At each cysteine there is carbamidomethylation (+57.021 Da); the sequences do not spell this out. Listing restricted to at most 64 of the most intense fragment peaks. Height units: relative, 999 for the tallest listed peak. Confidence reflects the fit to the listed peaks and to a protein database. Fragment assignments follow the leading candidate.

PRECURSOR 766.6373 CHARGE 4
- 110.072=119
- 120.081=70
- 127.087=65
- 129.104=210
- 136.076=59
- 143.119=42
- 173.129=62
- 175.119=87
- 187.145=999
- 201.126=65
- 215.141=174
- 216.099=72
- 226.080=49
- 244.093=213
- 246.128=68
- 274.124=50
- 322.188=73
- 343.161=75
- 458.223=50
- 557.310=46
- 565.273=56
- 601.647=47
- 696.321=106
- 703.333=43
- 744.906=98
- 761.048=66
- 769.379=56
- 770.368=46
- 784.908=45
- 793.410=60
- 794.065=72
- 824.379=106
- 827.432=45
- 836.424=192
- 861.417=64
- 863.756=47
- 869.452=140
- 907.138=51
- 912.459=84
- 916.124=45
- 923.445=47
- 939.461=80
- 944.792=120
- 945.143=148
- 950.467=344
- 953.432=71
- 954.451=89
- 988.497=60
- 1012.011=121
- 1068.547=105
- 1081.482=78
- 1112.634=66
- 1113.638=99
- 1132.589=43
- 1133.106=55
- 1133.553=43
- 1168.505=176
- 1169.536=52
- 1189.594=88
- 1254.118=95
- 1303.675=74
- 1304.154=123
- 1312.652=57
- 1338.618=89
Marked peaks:
ion	m/z
y1 +R	175.119
y2 +F	322.188
y4 +NE	565.273
y5 +M	696.321
y6 +Q	824.379
y7 +E	953.432
y8 +Q	1081.482
y9 +S	1168.505
y11 +GI	1338.618
y13++ +AK	769.379
y17++	1012.011
y18++ +I	1068.547
y19++ +Q	1132.589
y20++ +N	1189.594
y20+++	793.410
y21++ +E	1254.118
y21+++	836.424
y22++ +V	1303.675
y22+++	869.452
y23+++ +E	912.459
y24+++ +N	950.467
b2 +TI	215.141
b4 +NE	458.223
a2	187.145
int. IS-CO	173.129
int. IS	201.126
int. SQ	216.099
int. NE	244.093
int. NEV	343.161
imm. F	120.081
Peptide candidates:
#1 TINEVENQILTRDAKGISQEQMNEFR: 0.99
Formula: C128H211N39O46S
Theoretical neutral mass: 3062.5091 Da
Mass error: +3.6 ppm
Bond coverage: 18 of 25
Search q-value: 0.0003
Neutral mass: 3062.520 Da

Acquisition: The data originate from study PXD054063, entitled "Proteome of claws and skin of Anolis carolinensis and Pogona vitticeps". Species listed for the study: Anolis carolinensis and Pogona vitticeps. Conditions of this sample: material: back skin. For digestion, trypsin was used. MS instrument: Orbitrap Exploris 480 | fragmentation: HCD.